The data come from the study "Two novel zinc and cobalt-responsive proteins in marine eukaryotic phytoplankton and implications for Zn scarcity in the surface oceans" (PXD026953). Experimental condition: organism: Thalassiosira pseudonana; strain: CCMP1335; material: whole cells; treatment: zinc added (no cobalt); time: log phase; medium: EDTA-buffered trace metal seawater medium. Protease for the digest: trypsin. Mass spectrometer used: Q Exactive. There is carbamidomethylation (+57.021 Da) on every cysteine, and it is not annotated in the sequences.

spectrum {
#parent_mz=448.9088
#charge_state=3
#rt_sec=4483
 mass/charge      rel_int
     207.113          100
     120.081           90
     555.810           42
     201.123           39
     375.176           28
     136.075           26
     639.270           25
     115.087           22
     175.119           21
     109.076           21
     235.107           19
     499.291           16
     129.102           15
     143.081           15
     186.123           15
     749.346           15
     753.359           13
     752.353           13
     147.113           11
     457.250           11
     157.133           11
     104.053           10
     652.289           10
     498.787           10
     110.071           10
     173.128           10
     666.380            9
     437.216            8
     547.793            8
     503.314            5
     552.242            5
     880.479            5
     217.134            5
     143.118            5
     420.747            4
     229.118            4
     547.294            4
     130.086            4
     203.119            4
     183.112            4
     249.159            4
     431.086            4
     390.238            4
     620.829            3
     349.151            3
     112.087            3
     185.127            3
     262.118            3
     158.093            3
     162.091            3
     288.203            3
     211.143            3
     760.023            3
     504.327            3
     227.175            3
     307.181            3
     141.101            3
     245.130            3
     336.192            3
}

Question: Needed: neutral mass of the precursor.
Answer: With 1.00728 as the proton mass, (m/z − 1.00728) × 3 = 1343.705 Da.

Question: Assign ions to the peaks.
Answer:
y(1): 175.12
y(4): 457.25
y(5)^2+: 307.18
y(8)^2+: 420.75
y(10)^2+: 498.79
y(11)^2+: 555.81
b(2): 235.11
b(3): 349.15
y(1)-NH3: 158.09
y(9)-NH3: 880.48
y(11)-NH3^2+: 547.29
y(12)-NH3^2+: 620.83
a(2): 207.11
int FN: 262.12
imm. R-NH3: 112.09
imm. F: 120.08

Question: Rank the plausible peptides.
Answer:
1. SFNVGGAVRPQGR | 99%
Likely also present: AALSDFDR/2 at m/z 447.72, with b(2) 143.08, y(3) 437.22, y(4) 552.24, y(5) 639.27, y(6) 752.35